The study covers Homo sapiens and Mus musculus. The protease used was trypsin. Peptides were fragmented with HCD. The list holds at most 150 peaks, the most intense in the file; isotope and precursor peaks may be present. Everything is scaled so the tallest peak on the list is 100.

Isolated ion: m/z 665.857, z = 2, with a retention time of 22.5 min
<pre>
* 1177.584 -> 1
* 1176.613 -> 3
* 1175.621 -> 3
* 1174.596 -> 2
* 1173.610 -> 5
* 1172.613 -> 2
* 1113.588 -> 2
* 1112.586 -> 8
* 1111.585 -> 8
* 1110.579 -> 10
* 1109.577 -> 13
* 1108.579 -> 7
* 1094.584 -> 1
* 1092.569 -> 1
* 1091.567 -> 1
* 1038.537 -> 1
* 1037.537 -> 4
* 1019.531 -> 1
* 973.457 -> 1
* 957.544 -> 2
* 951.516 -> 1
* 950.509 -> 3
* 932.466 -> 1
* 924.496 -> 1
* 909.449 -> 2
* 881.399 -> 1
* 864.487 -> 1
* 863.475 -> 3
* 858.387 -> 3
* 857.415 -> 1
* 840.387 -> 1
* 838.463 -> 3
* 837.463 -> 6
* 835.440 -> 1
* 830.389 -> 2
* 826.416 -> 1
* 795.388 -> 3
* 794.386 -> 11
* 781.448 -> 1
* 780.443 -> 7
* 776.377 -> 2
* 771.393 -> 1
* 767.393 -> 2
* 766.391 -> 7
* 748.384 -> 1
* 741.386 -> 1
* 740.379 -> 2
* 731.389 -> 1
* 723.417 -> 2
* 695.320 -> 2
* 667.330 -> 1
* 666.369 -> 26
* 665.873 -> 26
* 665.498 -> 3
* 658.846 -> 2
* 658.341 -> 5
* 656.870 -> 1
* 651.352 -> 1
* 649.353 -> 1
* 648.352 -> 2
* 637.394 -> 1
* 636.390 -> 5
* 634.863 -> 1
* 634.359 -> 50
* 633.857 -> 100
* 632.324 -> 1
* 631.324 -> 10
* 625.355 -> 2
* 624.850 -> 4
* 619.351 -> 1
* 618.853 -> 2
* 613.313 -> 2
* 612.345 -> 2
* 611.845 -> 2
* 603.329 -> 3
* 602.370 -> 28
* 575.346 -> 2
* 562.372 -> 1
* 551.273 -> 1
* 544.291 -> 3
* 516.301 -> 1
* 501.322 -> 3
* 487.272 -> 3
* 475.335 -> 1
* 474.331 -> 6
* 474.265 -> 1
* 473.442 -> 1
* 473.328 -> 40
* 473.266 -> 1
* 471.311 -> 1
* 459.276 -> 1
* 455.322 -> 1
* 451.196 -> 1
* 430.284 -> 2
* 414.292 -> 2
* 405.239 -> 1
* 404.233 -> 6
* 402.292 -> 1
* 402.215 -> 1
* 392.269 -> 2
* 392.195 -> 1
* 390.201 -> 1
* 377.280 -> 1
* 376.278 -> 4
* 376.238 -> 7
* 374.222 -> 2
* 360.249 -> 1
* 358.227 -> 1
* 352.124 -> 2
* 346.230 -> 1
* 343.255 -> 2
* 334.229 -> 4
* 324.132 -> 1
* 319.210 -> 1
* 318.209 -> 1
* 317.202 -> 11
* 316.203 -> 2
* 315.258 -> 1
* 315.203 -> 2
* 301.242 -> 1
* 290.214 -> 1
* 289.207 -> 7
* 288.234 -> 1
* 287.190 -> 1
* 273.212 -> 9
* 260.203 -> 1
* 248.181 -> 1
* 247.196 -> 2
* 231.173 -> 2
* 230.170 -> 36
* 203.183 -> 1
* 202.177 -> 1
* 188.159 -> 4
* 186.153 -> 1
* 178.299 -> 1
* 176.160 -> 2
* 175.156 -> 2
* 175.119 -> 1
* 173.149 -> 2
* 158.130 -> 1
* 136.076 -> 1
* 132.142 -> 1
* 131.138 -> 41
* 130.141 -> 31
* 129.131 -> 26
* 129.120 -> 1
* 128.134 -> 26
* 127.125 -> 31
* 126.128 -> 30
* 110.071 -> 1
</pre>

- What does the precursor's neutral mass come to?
  1329.699 Da, i.e. (m/z − 1.00728) × 2.

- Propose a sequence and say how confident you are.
  [+229.1629]-SSM[+15.9949]GSYPK[+229.1629]
Reliability: 99%
Other contenders: none in contention

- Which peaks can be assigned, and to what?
  126.128	tag reporter
127.125	tag reporter
128.134	tag reporter
129.131	tag reporter
130.141	tag reporter
131.138	tag reporter
132.142	tag reporter isotope
136.076	immonium Y
230.170	intact tag
231.173	intact tag isotope
289.207	a1
317.202	b1
376.238	a2
376.278	y1
377.280	y1 isotope
404.233	b2
405.239	b2 isotope
473.328	y2
474.331	y2 isotope
475.335	y2 2nd isotope
487.272	b3-CH4SO
544.291	b4-CH4SO
551.273	b3
631.324	b5-CH4SO
632.324	b5-CH4SO isotope
633.857	prec-CH4SO++
634.359	prec-CH4SO++ isotope
634.863	prec-CH4SO++ 2nd isotope
636.390	y3
637.394	y3 isotope
667.330	a5
695.320	b5
723.417	y4
780.443	y5
781.448	y5 isotope
794.386	b6-CH4SO
795.388	b6-CH4SO isotope
830.389	a6
840.387	b6-H2O
858.387	b6
863.475	y6-CH4SO
950.509	y7-CH4SO
951.516	y7-CH4SO isotope

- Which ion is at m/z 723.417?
  m/z 723.417 is assigned as y4, that is, the last 4 residues (SYPK), charge 1+.

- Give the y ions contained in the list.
  y1, y2, y3, y4 and y5.

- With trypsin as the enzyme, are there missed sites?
  Zero missed sites.